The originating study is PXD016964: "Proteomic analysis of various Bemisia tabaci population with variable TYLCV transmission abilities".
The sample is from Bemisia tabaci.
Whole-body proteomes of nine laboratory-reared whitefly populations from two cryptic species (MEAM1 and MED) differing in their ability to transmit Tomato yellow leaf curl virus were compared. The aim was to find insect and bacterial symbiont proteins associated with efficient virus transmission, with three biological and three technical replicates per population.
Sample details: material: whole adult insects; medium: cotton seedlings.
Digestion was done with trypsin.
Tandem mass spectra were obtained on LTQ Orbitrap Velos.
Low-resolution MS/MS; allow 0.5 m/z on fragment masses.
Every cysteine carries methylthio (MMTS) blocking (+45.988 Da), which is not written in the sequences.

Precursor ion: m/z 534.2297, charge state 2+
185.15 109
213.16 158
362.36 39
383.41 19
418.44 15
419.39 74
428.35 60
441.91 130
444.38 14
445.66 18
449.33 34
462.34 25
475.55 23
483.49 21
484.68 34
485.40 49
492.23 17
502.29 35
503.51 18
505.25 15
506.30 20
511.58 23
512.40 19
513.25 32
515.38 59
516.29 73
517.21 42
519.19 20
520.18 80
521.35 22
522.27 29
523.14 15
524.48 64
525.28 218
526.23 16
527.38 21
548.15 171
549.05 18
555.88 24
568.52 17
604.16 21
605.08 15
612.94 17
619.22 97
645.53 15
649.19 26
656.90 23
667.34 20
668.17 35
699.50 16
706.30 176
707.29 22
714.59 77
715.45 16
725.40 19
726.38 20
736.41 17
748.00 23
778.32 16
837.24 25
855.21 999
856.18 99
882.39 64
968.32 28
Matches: {"VLCSAEEDR": "99%"}
Monoisotopic mass: 1066.4423 Da; Mass error: +2.4 ppm; Intensity explained: 64%; Organism: Bemisia tabaci; Observed mass: 1066.445 Da; Order taken from the database: E7-R9
What each peak is:
- 855.21: y7
- 525.28: parent-H2O++
- 706.30: y6
- 548.15: y4
- 213.16: b2
- 185.15: a2
- 856.18: y7 isotope
- 619.22: y5
- 520.18: b5
- 428.35: y7++
- 502.29: b5-H2O
- 449.33: b4
- 484.68: y8++
- 968.32: y8
- 649.19: b6
- 837.24: y7-H2O
- 707.29: y6 isotope
- 521.35: b5 isotope
- 549.05: y4 isotope